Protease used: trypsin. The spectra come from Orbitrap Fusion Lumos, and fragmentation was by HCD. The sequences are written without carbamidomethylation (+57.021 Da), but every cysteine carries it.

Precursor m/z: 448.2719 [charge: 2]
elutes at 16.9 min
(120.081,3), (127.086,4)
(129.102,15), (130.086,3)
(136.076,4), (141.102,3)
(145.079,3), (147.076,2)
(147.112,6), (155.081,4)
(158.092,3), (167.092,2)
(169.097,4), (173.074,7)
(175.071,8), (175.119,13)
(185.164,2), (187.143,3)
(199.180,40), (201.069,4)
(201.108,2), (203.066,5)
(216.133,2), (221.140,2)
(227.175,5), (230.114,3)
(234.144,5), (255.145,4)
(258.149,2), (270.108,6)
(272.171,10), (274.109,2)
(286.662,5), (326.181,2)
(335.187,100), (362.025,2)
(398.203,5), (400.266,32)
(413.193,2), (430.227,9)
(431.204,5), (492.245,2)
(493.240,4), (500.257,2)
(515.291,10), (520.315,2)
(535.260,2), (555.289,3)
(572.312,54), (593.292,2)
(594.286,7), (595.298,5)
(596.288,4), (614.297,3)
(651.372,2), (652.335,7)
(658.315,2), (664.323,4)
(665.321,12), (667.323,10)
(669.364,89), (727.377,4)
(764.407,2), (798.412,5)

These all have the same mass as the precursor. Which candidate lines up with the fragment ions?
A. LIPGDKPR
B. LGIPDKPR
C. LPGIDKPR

LIPGDKPR, listed as A. b and y ions matched in the spectrum: 10 for A, 5 for B and 5 for C.

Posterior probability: 0.99
Matched peaks: [(127.086, "int PG-CO"), (155.081, "int PG"), (158.092, "y1-NH3"), (175.119, "y1"), (199.180, "a2"), (227.175, "b2"), (255.145, "y2-NH3"), (258.149, "y4²⁺"), (270.108, "int PGD"), (272.171, "y2"), (286.662, "y5²⁺"), (326.181, "y6-H2O²⁺"), (335.187, "y6²⁺"), (398.203, "int PGDK"), (400.266, "y3"), (515.291, "y4"), (555.289, "y5-NH3"), (572.312, "y5"), (652.335, "y6-NH3"), (669.364, "y6")]